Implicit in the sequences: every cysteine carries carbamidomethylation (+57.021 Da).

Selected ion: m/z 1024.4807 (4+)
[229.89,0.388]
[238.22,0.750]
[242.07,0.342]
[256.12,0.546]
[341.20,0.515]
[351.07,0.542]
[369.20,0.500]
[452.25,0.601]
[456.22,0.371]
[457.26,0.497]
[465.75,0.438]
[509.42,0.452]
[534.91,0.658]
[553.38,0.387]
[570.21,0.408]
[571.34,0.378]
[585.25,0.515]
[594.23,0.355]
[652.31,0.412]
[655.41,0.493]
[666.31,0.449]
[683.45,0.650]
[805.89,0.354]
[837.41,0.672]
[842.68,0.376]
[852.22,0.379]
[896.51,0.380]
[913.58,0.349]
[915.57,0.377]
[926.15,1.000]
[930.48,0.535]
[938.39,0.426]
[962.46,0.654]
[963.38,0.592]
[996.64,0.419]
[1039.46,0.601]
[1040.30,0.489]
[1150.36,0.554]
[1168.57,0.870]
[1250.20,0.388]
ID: QEQSDNLDSSTASVLPASITTVPQDDNIETTGNTESSDK
Confidence: possible
Fragment matches: 570.21: b5-H2O, 666.31: y6, 837.41: y8, 930.48: b8, 938.39: y9, 1039.46: y10, 1040.30: y10 iso1, 1168.57: y11

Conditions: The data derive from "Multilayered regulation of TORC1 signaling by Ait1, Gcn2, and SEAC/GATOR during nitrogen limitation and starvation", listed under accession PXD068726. Organism of origin: Saccharomyces cerevisiae. Digestion protease: trypsin. Measurements were performed with Orbitrap Fusion Lumos as the instrument. The fragment scans are low resolution (about ±0.5 m/z).